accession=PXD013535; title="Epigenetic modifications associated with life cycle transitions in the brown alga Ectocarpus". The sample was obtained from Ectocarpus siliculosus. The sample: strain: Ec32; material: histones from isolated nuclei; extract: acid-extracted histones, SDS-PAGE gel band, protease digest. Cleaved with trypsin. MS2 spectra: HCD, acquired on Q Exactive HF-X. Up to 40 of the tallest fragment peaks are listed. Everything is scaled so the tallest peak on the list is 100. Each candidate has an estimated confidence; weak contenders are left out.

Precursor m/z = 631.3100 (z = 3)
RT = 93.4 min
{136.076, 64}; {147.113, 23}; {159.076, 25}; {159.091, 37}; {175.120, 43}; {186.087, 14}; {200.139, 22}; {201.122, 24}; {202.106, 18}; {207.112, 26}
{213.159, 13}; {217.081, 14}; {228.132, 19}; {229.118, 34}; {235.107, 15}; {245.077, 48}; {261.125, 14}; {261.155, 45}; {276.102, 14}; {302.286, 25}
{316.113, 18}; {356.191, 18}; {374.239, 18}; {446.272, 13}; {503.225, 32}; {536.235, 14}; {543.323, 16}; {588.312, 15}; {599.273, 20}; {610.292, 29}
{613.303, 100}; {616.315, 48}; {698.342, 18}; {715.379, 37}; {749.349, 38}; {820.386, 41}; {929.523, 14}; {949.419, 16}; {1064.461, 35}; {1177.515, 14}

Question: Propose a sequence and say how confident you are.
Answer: NLQM(ox)LVIDEADEMLNK
Chance of being right: 99%
Could also be: none

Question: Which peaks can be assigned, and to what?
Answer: b5 = 616.315, y2 = 261.155, y7 = 820.386, y6 = 749.349, b6 = 715.379, y9 = 1064.461, b4 = 503.225, y1 = 147.113, a2 = 200.139, b2 = 228.132, y3 = 374.239, b3 = 356.191, DEA internal = 316.113, y8 = 949.419

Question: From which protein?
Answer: RNA helicase (Esi_0162_0016, D7FLX8), residues 171 to 186.

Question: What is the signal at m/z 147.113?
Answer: It is y1 at m/z 147.113: the last residue (K), charge 1+.